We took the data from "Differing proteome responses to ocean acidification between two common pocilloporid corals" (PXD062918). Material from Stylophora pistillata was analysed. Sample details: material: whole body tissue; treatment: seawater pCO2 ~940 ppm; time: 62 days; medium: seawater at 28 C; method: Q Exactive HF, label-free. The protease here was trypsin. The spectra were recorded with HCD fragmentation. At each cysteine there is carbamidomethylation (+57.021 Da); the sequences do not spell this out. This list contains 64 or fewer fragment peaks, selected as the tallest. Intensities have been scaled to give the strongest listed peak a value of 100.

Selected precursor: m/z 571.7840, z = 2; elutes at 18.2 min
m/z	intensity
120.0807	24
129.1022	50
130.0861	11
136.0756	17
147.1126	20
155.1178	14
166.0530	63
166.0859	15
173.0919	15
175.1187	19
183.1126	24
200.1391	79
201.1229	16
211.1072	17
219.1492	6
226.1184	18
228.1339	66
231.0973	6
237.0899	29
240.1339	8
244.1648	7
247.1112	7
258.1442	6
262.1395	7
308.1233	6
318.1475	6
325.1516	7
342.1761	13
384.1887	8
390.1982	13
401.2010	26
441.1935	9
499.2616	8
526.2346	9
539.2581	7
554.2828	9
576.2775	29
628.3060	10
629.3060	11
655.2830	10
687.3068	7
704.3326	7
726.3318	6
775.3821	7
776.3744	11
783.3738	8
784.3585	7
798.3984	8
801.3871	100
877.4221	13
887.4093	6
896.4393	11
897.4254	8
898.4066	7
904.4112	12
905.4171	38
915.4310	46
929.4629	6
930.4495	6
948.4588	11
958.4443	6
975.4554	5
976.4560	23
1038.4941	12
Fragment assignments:
147.11	y1
390.20	y3
576.28	y4
704.33	y5
801.39	y6
401.20	y6^2
915.43	y7
228.13	b2
342.18	b3
129.10	y1-H2O
130.09	y1-NH3
258.14	y2-H2O
687.31	y5-NH3
783.37	y6-H2O
784.36	y6-NH3
897.43	y7-H2O
898.41	y7-NH3
211.11	b2-NH3
325.15	b3-NH3
200.14	a2
226.12	internal PQ
655.28	internal PQWNE
Call: NLNPQWNEK
Probability correct: 99%
Modified residues: none | Monoisotopic mass: 1141.5516 Da | Precursor mass error: +1.6 ppm | Organism: Stylophora pistillata | Measured neutral mass: 1141.553 Da
Probable second peptide in the scan: QRVDEFEAM[+15.9949] [z=2] - y1 166.05, y2 237.09, b4 499.26, b5 628.31, b7 904.41, b8 975.46